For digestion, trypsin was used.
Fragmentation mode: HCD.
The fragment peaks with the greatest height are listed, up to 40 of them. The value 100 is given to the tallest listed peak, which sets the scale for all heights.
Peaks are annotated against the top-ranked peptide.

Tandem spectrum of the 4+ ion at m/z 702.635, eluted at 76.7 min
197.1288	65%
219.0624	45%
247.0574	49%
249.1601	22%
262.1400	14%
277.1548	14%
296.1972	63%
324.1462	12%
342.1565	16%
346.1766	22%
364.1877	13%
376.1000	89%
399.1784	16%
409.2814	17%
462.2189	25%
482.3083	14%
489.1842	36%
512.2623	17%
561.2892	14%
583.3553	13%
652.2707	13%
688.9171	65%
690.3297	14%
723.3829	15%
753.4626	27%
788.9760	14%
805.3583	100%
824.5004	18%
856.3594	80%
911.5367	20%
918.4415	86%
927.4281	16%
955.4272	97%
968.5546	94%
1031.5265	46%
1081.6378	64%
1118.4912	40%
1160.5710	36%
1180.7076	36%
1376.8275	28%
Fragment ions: 955.43 is b9, 968.55 is y10, 856.36 is b8, 688.92 is y14^2, 197.13 is PV internal, 1081.64 is y11, 296.20 is PVV internal, 1118.49 is b10, 1180.71 is y12, 1376.83 is y14, 753.46 is y7, 249.16 is YL-CO internal, 346.18 is YLS-H2O internal, 911.54 is y9, 824.50 is y8, 512.26 is b5, 409.28 is LPVV internal, 399.18 is b4, 342.16 is b3, 927.43 is a9, 482.31 is y4, 788.98 is y16^2, 277.15 is YL internal, 583.36 is y5, 364.19 is YLS internal, 324.15 is b3-H2O
Top hit: GFHGINDDVYLSLPVVLGSAGLTHVVK - 99%
Modified residues: none
Theoretical neutral mass: 2806.5018 Da
Bond coverage: 16 of 26
Observed mass: 2806.511 Da